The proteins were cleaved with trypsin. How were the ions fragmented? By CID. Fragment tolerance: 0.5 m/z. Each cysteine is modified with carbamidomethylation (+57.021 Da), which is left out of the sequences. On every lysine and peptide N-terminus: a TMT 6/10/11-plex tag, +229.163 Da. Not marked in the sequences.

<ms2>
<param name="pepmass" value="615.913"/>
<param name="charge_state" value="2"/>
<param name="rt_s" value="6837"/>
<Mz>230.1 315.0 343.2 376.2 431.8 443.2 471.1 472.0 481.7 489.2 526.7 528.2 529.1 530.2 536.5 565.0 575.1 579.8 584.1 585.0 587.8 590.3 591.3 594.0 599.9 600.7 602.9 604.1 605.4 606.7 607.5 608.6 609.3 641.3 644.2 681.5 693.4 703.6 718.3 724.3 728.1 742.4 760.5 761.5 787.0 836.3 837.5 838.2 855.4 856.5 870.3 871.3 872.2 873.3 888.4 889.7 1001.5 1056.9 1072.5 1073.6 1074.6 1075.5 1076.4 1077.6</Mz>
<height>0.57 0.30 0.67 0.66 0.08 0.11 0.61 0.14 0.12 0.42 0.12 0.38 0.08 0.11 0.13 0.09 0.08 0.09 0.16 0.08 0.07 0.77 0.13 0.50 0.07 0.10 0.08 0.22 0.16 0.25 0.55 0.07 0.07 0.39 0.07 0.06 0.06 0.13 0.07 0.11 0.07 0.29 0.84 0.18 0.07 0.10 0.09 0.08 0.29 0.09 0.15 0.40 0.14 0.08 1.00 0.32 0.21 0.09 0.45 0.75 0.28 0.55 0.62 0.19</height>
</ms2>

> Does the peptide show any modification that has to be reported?
The answer is no.

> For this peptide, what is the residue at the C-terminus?
Lysine, symbol K.

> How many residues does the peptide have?
It has 7 residues.

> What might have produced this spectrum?
LQGLTLK
Certainty: very high

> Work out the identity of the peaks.
376.2 y1, 489.2 y2, 590.3 y3, 760.5 y5, 888.4 y6, 343.2 b1, 471.1 b2, 528.2 b3, 641.3 b4, 742.4 b5, 855.4 b6, 724.3 b5-H2O, 315.0 a1, 443.2 a2, 606.7 parent-H2O²⁺, 472.0 b2+i, 529.1 b3+i, 591.3 y3+i, 761.5 y5+i, 856.5 b6+i

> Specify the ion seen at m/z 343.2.
m/z 343.2 corresponds to b1, i.e. the first residue (L), charge 1+.

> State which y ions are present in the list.
y1, y2, y3, y5 and y6.

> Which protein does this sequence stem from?
Glutamate receptor ionotropic, delta-1 (GRID1, Q9ULK0, Homo sapiens), residues 434 to 440; number of other genes with the same peptide: 1.

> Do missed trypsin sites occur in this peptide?
Zero missed sites.